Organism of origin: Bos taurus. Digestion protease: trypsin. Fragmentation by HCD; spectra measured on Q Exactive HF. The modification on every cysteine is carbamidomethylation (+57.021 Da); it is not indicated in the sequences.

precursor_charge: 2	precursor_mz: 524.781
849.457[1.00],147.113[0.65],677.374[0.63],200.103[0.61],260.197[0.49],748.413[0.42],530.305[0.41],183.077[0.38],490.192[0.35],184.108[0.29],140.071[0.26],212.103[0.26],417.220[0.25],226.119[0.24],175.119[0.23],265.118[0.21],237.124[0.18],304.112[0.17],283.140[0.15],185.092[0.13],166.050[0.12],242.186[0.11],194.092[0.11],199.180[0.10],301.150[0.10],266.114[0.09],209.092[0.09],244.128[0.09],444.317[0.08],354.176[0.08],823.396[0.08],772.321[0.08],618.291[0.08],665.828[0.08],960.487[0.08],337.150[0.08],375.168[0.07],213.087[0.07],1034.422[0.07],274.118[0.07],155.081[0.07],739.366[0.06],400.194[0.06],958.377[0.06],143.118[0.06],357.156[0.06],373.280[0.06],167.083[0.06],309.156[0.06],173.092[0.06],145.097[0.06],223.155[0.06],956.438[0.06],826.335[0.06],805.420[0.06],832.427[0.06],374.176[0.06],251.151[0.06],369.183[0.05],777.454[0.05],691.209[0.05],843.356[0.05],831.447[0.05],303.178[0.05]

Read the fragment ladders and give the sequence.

The precursor m/z of 524.781 at charge 2+ translates to a neutral mass of 1047.547 Da.

y series, read from the C-terminus, starting from water plus a proton (19.018):
y1 175.119: +156.101 = R
y2 303.178: +128.059 = Q
y3 417.220: +114.042 = N
y4 530.305: +113.085 = L/I
y5 677.374: +147.069 = F
y6 748.413: +71.039 = A
y7 849.457: +101.044 = T
What remains between the final y ion and the whole peptide (MH+)? 199.10 = perhaps A + Q (order unknown)

From the N-terminus, the b series, with one proton (1.007) as its origin:
b2 200.103: +199.096 = perhaps A + Q (order unknown)
b3 301.150: +101.047 = T

These steps get as far as [gap 199.096]TAFLNQR, leaving the gaps open. I and L are not distinguished.

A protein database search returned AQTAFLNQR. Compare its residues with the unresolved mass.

Gap 199.096 -> AQ (199.096)
Its calculated mass is 1047.546 Da, and the precursor gives 1047.547.

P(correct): 99%
Peak labels: 175.119 y1 | 303.178 y2 | 417.220 y3 | 530.305 y4 | 677.374 y5 | 748.413 y6 | 849.457 y7 | 200.103 b2 | 301.150 b3 | 400.194 y3-NH3 | 831.447 y7-H2O | 832.427 y7-NH3 | 960.487 y8-NH3 | 183.077 b2-NH3 | 283.140 b3-H2O | 354.176 b4-H2O | 145.097 internal TA-CO | 155.081 internal TA-H2O | 173.092 internal TA